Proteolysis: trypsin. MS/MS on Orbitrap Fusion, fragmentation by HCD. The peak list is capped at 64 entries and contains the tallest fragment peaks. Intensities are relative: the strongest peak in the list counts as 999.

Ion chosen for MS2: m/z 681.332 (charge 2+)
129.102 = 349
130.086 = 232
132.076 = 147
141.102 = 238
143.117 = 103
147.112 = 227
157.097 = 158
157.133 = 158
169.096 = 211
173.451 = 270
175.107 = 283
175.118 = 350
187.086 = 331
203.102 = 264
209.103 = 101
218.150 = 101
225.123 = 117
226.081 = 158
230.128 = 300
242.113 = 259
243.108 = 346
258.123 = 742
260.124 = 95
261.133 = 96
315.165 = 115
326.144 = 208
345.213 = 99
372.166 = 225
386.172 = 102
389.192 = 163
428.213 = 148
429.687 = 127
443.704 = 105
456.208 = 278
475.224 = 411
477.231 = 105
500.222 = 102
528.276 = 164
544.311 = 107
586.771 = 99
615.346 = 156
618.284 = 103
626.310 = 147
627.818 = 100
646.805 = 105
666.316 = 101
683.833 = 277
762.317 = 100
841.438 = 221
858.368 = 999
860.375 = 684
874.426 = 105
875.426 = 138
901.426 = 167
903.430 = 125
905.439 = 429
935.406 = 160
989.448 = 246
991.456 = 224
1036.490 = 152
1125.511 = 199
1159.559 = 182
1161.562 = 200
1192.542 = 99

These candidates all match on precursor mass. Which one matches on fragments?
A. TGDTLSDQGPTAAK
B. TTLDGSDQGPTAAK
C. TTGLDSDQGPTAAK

Answer C: TTGLDSDQGPTAAK. Matched b and y fragment ions: 4 for A, 6 for B and 8 for C.

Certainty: 0.99
Assignments: y1+ +K 147.112 | y2+ +A 218.150 | y6+ 544.311 | y9+ +SDQ 874.426 | y10+ +D 989.448 | y12+ +GL 1159.559 | b2+ +TT 203.102 | b3+ +G 260.124 | y1-H2O+ 129.102 | y1-NH3+ 130.086 | b3-H2O+ 242.113 | a2+ 175.107